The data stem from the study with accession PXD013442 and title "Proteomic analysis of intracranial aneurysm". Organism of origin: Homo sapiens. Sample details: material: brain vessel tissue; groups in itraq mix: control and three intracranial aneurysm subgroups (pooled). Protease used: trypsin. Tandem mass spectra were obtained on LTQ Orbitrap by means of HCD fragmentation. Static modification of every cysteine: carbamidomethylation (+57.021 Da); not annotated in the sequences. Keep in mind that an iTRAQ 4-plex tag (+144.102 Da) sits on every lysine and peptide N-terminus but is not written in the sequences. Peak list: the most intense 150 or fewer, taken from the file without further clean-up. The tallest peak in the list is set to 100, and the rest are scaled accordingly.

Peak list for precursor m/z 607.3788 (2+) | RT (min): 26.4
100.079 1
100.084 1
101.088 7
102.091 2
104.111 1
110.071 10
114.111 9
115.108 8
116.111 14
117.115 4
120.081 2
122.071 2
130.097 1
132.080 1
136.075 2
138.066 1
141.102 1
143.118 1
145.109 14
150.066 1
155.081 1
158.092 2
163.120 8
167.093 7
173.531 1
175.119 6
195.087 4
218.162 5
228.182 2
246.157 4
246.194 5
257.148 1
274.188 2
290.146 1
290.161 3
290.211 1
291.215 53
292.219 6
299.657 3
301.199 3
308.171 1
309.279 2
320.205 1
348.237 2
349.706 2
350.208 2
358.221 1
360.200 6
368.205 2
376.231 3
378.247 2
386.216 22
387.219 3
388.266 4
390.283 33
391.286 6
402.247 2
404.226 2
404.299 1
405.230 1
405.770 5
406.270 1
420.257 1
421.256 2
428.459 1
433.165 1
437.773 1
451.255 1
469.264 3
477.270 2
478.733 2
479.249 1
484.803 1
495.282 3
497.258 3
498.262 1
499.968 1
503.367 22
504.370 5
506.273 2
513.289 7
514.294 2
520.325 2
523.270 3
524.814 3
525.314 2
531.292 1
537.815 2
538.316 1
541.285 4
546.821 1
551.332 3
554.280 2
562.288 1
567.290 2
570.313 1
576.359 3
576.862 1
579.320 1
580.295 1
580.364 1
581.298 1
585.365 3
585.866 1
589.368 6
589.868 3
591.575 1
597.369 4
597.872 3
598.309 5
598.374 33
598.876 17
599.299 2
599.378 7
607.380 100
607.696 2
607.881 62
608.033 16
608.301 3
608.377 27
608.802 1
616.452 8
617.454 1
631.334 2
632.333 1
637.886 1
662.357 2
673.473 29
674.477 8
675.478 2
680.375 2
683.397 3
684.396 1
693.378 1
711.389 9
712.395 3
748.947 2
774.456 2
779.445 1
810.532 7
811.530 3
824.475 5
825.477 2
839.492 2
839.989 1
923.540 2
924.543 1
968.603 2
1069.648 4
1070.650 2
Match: TGTHGLLVK
Assignment confidence: very strong
Calculated monoisotopic mass: 1212.7434 Da; Matched intensity: 74%; Backbone bonds with an ion: 7 of 8; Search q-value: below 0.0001; Protein: Alpha-2-macroglobulin (A2M, P01023); Location: 508-516; Observed mass: 1212.743 Da; Order not shown by the fragments: G2-T3
Fragment assignments: 291.215 (y1 +K), 390.283 (y2 +V), 503.367 (y3 +L), 616.452 (y4 +L), 673.473 (y5 +G), 810.532 (y6 +H), 405.770 (y6(2+)), 968.603 (y8 +GT), 484.803 (y8(2+)), 246.157 (b1 +T), 404.226 (b3 +GT), 541.285 (b4 +H), 598.309 (b5 +G), 299.657 (b5(2+)), 711.389 (b6 +L), 824.475 (b7 +L), 923.540 (b8 +V), 274.188 (y1-NH3), 386.216 (b3-H2O), 523.270 (b4-H2O), 580.295 (b5-H2O), 693.378 (b6-H2O), 218.162 (a1), 376.231 (a3), 513.289 (a4), 570.313 (a5), 683.397 (a6), 598.374 (prec-H2O(2+)), 607.380 (prec(2+)), 167.093 (internal-HG-CO), 195.087 (internal-HG), 308.171 (internal-HGL), 421.256 (internal-HGLL), 110.071 (imm(H)), 145.109 (tag ion), 114.111 (reporter), 115.108 (reporter), 116.111 (reporter), 117.115 (reporter), 292.219 (y1 M+1), 387.219 (b3-H2O M+1), 391.286 (y2 M+1), 405.230 (b3 M+1), 406.270 (y6(2+) M+1), 504.370 (y3 M+1), 514.294 (a4 M+1), 598.876 (prec-H2O(2+) M+1), 599.378 (prec-H2O(2+) M+2), 607.881 (prec(2+) M+1), 608.377 (prec(2+) M+2), 617.454 (y4 M+1), 674.477 (y5 M+1), 675.478 (y5 M+2), 684.396 (a6 M+1), 712.395 (b6 M+1), 811.530 (y6 M+1), 825.477 (b7 M+1), 924.543 (b8 M+1)